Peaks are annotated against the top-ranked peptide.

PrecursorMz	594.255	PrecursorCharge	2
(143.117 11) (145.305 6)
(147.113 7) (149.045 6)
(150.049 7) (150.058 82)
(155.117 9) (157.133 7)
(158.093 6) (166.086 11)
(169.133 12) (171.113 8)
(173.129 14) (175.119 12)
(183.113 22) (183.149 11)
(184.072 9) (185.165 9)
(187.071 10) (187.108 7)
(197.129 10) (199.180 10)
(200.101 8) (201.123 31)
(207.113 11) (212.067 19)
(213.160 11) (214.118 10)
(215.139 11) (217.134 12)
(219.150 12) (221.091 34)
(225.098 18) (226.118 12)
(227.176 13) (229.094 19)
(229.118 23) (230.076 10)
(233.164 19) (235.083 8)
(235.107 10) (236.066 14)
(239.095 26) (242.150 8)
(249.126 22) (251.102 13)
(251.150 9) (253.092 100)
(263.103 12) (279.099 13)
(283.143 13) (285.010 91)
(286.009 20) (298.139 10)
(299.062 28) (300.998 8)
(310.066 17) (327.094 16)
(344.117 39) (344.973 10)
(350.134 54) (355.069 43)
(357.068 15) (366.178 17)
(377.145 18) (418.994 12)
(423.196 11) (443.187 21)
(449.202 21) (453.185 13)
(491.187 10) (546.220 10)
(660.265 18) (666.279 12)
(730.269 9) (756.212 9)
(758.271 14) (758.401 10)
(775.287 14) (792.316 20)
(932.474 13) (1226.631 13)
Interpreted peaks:
| m/z | ion |
|---|---|
| 150.058 | y(1) +M |
| 249.126 | y(2) +V |
| 221.091 | b(2) +YG |
| 350.134 | b(3) +E |
| 449.202 | b(4) +V |
| 792.316 | b(7) +NND |
| 546.220 | b(5)-NH3 |
| 660.265 | b(6)-NH3 |
| 775.287 | b(7)-NH3 |
Proposed sequence: YGEVNNDFVM - 0.99
Mods: none | Elemental formula: C52H74N12O18S | Theoretical neutral mass: 1186.4965 Da | Matched intensity: 19% | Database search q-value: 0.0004 | Protein match: Large ribosomal subunit protein uL3 (MMYC01_200726, A0A175WGT8)

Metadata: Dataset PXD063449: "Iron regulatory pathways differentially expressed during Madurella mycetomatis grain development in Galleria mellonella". The sample is from Madurella mycetomatis. Recorded for this sample: strain: MM55; material: mycelia; treatment: iron limitation; time: 7 days; medium: iron-deplete yeast nitrogen base with glucose and glutamine, pH 6.5; extract: SDS lysate, FASP tryptic digest. The peptides come from proteins digested with trypsin. Measured on Q Exactive (HCD).